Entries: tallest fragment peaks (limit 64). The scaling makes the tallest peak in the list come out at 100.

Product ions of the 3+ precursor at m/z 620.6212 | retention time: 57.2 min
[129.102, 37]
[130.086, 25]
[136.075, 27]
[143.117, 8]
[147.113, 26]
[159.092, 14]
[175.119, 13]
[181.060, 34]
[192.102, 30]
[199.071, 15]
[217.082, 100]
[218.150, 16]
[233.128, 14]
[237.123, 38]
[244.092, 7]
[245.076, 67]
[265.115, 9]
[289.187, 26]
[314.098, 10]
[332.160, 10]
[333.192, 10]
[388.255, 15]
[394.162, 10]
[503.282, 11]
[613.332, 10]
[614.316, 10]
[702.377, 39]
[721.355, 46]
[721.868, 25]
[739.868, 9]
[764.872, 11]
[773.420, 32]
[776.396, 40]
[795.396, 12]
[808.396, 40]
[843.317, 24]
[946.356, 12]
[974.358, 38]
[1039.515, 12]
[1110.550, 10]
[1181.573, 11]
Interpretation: unknown
Measured neutral mass: 1858.842 Da

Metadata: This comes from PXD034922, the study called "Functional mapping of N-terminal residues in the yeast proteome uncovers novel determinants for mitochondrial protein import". The biological source of the sample is Saccharomyces cerevisiae. IgG affinity purification of protein A-tagged NAT subunits with ribosomes; overnight trypsin digestion; nanoLC C18 50 cm column, 98 min gradient; Q Exactive Plus, positive mode, Top20 data-dependent HCD. Conditions of this sample: strain: BY4741; material: cells; genotype: ARD1-protein A tagged; treatment: bait Ard1p (NatA); extract: IgG affinity purification of translating ribosomes (sel-TRAP). The digest was prepared with trypsin. The experiment used HCD for fragmentation.